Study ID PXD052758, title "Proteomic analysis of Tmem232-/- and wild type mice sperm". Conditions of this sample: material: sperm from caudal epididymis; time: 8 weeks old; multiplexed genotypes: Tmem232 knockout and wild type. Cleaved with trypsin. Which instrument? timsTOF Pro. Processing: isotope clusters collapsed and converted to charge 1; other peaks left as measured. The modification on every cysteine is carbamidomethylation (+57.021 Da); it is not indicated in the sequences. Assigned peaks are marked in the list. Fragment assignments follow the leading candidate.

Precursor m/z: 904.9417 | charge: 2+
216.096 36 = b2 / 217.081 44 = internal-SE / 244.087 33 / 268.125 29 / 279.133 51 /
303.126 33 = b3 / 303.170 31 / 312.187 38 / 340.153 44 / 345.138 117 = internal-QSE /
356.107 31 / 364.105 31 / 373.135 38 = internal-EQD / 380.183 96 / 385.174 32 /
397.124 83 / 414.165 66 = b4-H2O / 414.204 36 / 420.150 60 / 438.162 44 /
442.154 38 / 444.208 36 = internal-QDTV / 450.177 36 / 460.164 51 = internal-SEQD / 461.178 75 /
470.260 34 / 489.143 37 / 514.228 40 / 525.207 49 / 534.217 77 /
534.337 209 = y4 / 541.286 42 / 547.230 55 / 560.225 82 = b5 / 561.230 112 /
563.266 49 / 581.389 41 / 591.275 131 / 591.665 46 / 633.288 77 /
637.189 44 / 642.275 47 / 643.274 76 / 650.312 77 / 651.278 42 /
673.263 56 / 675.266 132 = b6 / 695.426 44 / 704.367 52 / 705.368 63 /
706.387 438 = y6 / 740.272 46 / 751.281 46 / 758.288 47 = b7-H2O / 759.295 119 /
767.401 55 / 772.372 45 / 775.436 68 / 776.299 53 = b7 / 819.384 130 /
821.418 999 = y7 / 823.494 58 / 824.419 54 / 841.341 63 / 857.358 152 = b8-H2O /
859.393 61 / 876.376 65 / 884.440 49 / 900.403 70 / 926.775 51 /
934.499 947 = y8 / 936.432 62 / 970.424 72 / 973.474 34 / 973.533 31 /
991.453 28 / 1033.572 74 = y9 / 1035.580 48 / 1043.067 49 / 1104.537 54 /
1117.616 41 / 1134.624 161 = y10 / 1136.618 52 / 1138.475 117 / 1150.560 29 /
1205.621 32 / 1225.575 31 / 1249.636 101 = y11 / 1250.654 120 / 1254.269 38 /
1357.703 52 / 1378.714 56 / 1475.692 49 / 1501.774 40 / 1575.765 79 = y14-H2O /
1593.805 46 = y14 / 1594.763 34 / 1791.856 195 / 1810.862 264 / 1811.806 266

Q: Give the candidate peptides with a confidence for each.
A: {"SQSEQDTVLN(+0.98)GDFIVR": "confident"}

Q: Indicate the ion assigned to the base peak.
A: m/z 821.418 = y7; the last 7 residues (NGDFIVR), charge 1+.

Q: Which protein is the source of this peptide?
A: Inter alpha-trypsin inhibitor, heavy chain 4 (Itih4, A6X935), residues 225 to 240.

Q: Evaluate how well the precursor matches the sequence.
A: The deviation from the calculated m/z of 904.9367 is +5.5 ppm.

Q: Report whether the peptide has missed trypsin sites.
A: No.